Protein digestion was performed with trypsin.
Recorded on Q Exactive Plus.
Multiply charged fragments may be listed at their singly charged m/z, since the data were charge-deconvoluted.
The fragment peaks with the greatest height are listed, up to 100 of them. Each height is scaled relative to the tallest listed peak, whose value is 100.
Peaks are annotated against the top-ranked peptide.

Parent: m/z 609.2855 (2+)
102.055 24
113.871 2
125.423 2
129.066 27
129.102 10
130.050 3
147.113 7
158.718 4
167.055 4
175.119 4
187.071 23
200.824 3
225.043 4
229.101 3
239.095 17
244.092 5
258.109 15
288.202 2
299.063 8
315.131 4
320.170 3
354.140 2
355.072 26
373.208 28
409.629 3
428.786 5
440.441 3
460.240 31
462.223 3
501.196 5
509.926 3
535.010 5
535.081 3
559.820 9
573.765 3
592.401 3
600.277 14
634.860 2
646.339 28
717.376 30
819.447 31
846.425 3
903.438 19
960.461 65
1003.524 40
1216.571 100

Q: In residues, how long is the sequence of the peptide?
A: Residue count: 13.

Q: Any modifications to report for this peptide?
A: Nope.

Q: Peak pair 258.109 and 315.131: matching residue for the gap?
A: A residue mass of 57.021, that of glycine (G), matches the observed gap of 57.022.

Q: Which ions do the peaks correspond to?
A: [(147.11, "y(1) +K"), (373.21, "y(3) +PE"), (460.24, "y(4) +S"), (646.34, "y(6) +SV"), (717.38, "y(7) +A"), (846.43, "y(8) +E"), (903.44, "y(9) +G"), (960.46, "y(10) +G"), (573.77, "y(12)²⁺ +GE"), (129.07, "b(2) +AG"), (258.11, "b(3) +E"), (315.13, "b(4) +G"), (501.20, "b(6) +GE"), (129.10, "y(1)-H2O"), (354.14, "b(5)-H2O"), (600.28, "p-H2O²⁺"), (187.07, "int GE"), (244.09, "int GEG"), (102.06, "imm(E)")]

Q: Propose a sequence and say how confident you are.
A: AGEGGEASVSPEK (confidence 0.99)

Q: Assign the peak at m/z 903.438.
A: The ion y(9) gives the peak at m/z 903.438; it corresponds to the last 9 residues (GEASVSPEK), charge 1+.

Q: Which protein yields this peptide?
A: Treacle protein (TCOF1, Q13428), residues 1369 to 1381.

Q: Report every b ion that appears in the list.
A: b2, b3, b4 and b6.